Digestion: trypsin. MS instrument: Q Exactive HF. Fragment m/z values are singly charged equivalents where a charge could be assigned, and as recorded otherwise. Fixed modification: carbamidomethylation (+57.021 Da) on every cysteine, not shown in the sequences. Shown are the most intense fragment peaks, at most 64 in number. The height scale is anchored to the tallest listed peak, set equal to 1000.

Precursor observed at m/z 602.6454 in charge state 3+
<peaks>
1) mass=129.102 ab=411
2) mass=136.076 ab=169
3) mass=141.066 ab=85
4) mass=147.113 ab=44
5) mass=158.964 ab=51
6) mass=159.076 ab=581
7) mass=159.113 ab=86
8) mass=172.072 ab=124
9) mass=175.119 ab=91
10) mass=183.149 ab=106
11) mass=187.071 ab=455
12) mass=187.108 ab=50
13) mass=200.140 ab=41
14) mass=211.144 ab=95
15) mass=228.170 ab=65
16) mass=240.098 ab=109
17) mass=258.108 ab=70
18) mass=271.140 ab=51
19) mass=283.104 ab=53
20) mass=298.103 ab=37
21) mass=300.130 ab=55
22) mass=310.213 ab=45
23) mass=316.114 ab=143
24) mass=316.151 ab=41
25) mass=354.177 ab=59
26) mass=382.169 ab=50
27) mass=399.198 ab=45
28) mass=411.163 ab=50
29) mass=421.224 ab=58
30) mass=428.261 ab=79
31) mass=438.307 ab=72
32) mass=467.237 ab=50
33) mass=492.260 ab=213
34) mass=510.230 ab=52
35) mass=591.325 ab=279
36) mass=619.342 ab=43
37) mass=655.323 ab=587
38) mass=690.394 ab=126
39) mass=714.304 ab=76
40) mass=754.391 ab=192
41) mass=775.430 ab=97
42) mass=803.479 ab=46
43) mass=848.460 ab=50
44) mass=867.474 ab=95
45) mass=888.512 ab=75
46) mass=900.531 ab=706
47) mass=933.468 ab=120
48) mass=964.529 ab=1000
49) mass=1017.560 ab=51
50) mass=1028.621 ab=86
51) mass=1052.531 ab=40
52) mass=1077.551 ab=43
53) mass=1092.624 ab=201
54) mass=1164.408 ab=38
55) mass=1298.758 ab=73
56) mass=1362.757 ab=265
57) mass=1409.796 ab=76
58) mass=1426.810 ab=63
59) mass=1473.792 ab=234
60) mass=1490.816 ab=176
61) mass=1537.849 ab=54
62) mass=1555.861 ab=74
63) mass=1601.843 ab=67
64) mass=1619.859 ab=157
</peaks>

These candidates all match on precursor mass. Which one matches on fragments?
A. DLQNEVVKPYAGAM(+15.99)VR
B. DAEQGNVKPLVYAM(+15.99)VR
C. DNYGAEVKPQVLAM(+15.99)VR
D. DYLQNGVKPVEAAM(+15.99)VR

Answer: B
b and y ion matches: 3 for A, 15 for B, 3 for C and 3 for D.

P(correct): 99%
Explained peaks:
175.119 → y1
421.224 → y3
492.260 → y4
655.323 → y5
754.391 → y6
867.474 → y7
964.529 → y8
1092.624 → y9
1362.757 → y12
1490.816 → y13
1619.859 → y14
187.071 → b2
316.114 → b3
714.304 → b7
1052.531 → b10
428.261 → y4-CH4SO
591.325 → y5-CH4SO
690.394 → y6-CH4SO
803.479 → y7-CH4SO
900.531 → y8-CH4SO
1028.621 → y9-CH4SO
1298.758 → y12-CH4SO
1426.810 → y13-CH4SO
1473.792 → y13-NH3
1555.861 → y14-CH4SO
1601.843 → y14-H2O
298.103 → b3-H2O
159.076 → a2
172.072 → internal GN
183.149 → internal PL-CO
211.144 → internal PL
228.170 → internal VK
240.098 → internal EQ-H2O
258.108 → internal EQ
271.140 → internal GNV
300.130 → internal QGN
310.213 → internal PLV
399.198 → internal QGNV
438.307 → internal VKPL
136.076 → imm(Y)